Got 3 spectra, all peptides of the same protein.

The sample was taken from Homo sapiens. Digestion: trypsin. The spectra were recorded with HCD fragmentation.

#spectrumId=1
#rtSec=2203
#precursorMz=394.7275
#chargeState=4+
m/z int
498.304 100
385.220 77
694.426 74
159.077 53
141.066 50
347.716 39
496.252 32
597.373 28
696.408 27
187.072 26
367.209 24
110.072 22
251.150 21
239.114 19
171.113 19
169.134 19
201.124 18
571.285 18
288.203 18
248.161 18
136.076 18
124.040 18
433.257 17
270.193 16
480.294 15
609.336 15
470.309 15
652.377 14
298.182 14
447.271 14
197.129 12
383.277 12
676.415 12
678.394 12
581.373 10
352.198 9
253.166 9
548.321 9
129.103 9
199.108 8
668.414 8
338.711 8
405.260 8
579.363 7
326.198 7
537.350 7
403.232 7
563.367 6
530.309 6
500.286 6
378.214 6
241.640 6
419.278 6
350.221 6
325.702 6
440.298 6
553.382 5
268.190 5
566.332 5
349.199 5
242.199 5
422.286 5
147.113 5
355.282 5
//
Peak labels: {"147.113": "y1", "248.161": "y2", "385.220": "y3", "498.304": "y4", "597.373": "y5", "694.426": "y6", "347.716": "y6++", "298.182": "y8+++", "187.072": "b2", "571.285": "b5", "129.103": "y1-H2O", "367.209": "y3-H2O", "480.294": "y4-H2O", "579.363": "y5-H2O", "676.415": "y6-H2O", "338.711": "y6-H2O++", "159.077": "a2", "169.134": "internal PV-CO", "171.113": "internal PT-CO", "197.129": "internal PV", "199.108": "internal PT", "239.114": "internal HT", "242.199": "internal IR-CO", "251.150": "internal IH", "270.193": "internal IR", "350.221": "internal VIH", "352.198": "internal IHT", "383.277": "internal IRI", "447.271": "internal PVIH", "548.321": "internal PVIHT", "110.072": "immonium H"}
Potential peptides:
1. GQ[Deamidated]DIRIPTPVIHTK (0.99)

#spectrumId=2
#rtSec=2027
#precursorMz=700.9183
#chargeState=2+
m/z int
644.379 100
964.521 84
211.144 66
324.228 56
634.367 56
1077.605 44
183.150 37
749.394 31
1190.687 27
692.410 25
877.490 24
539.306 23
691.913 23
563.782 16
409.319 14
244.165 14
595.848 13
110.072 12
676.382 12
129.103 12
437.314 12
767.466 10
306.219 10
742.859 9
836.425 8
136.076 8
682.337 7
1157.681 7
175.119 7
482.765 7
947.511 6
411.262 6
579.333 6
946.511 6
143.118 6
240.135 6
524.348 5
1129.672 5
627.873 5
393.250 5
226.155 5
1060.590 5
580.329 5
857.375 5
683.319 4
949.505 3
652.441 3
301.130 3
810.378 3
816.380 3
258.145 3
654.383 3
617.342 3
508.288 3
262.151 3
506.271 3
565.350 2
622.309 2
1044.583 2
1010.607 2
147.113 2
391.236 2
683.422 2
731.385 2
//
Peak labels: {"147.113": "y1", "244.165": "y2", "391.236": "y3", "634.367": "y5", "749.394": "y6", "877.490": "y7", "964.521": "y8", "482.765": "y8++", "1077.605": "y9", "539.306": "y9++", "1190.687": "y10", "595.848": "y10++", "644.379": "y11++", "211.144": "b2", "324.228": "b3", "437.314": "b4", "524.348": "b5", "652.441": "b6", "767.466": "b7", "1010.607": "b9", "1157.681": "b10", "579.333": "b10++", "129.103": "y1-H2O", "226.155": "y2-H2O", "617.342": "y5-NH3", "731.385": "y6-H2O", "946.511": "y8-H2O", "1060.590": "y9-NH3", "306.219": "b3-H2O", "183.150": "a2", "409.319": "a4", "1129.672": "a10", "691.913": "prec-H2O++", "692.410": "prec-NH3++", "411.262": "internal PLLS", "654.383": "internal PLLSKD", "947.511": "y8-H2O isotope"}
Potential peptides:
1. LPLLSKDSRFPK (0.99)

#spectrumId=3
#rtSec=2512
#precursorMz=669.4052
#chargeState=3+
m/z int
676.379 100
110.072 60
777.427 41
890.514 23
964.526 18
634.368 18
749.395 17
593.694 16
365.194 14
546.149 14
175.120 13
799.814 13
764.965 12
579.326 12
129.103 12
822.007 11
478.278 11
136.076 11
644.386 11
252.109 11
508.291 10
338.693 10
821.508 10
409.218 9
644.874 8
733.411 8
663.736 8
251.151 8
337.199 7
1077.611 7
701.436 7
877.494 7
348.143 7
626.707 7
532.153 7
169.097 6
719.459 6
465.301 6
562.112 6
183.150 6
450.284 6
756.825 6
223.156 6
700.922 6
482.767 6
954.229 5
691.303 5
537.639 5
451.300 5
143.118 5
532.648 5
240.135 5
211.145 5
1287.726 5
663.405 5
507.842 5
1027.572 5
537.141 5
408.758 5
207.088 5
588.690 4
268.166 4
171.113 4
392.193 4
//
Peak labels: {"634.368": "y5", "749.395": "y6", "877.494": "y7", "964.526": "y8", "482.767": "y8++", "1077.611": "y9", "700.922": "y12++", "764.965": "y13++", "821.508": "y14++", "593.694": "y15+++", "365.194": "b4", "478.278": "b5", "719.459": "b7", "408.758": "b8++", "465.301": "b9++", "129.103": "y1-H2O", "337.199": "a4", "450.284": "a5", "663.405": "prec-H2O+++", "663.736": "prec-NH3+++", "110.072": "immonium H", "822.007": "y14++ isotope"}
Potential peptides:
1. AGVHIKLPLLSKDSRFPK (0.99)

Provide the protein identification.
Creatine kinase U-type, mitochondrial (CKMT1A, P12532).

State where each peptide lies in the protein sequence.
AGVHIKLPLLSKDSRFPK (326-343), LPLLSKDSRFPK (332-343), GQDIRIPTPVIHTK (403-416).

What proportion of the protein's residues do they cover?
8% of the protein: 32 of 417 residues.